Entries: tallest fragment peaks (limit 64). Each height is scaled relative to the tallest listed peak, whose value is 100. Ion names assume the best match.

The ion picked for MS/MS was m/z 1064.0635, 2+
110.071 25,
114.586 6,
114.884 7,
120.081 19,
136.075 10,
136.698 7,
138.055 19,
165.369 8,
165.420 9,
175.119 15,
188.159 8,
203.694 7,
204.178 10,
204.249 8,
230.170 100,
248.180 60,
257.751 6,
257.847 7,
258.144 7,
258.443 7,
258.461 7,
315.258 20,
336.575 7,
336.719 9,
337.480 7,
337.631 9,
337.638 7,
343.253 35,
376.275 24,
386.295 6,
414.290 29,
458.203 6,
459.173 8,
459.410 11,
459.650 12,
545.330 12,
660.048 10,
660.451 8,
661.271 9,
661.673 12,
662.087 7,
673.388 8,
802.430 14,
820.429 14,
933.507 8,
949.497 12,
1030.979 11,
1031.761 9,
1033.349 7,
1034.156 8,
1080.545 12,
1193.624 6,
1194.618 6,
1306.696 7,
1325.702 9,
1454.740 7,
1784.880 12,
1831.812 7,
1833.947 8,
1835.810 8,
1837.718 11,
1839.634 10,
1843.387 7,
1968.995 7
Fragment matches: 175.119 y1 | 820.429 y8 | 933.507 y9 | 343.253 b1 | 414.290 b2 | 545.330 b3 | 673.388 b4 | 802.430 b5 | 949.497 b6 | 1080.545 b7 | 1193.624 b8 | 1306.696 b9 | 315.258 a1 | 386.295 a2 | 120.081 immonium F | 230.170 whole tag | 1194.618 b8 isotope
Candidate peptides: {"(tmt)-LAMQEFMILPVGASSFR isolated at M+1": "leaning, 65%"}
Neutral mass: 2126.112 Da (M+1 peak)

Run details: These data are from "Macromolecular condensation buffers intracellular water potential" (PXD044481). The sample material stems from Mus musculus. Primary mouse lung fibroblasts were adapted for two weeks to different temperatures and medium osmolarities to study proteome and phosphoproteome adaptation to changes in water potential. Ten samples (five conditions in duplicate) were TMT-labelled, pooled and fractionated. Digestion: trypsin. Instrument and fragmentation method: Q Exactive, HCD.